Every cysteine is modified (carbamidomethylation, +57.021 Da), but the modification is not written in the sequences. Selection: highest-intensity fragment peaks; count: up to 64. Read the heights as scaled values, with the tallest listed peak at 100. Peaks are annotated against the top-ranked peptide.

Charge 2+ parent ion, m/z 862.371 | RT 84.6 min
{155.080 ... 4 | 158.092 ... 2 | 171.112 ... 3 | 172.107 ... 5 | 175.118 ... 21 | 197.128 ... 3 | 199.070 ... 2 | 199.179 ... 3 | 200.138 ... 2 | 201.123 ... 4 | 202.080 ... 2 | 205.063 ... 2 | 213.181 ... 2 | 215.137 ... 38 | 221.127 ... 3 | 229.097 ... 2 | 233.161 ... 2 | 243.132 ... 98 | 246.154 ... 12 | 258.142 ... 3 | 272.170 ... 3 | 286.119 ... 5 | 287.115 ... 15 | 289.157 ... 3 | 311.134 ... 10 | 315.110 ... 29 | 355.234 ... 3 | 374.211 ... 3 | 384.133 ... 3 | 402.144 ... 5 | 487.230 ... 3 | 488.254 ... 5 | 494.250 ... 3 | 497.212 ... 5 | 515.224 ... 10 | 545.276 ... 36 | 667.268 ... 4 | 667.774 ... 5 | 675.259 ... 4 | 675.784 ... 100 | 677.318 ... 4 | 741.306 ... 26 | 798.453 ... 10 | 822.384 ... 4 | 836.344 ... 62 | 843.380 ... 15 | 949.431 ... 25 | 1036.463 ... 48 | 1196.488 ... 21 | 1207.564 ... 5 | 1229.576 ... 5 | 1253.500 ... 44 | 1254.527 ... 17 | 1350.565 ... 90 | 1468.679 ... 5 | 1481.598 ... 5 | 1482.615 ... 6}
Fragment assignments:
175.118,y1
246.154,y2
374.211,y3
488.254,y4
545.276,y5
836.344,y7
949.431,y8
1036.463,y9
1196.488,y10
1253.500,y11
1350.565,y12
675.784,y12^2
1481.598,y13
741.306,y13^2
243.132,b2
158.092,y1-NH3
667.268,y12-NH3^2
215.137,a2
155.080,int(PG)
201.123,int(SL)
229.097,int(MP)
286.119,int(MPG)
315.110,int(PGC)
402.144,int(PGCS)
515.224,int(PGCSL)
675.259,int(PGCSLC)
667.774,y12-NH3^2+i
Best candidate: IEMPGCSLCMGNQAR
Confidence: near certain, 99%
Modified residues: only the fixed ones
Formula: C67H114N22O23S4
Calculated mass: 1722.7310 Da
Share of listed intensity explained: 82%
Backbone bonds with an ion: 12 of 14
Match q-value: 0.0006
Precursor neutral mass: 1722.727 Da
Order taken from the database: I1-E2, C9-M10

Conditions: Enzyme used for proteolysis: trypsin. The measurements were made on Q Exactive.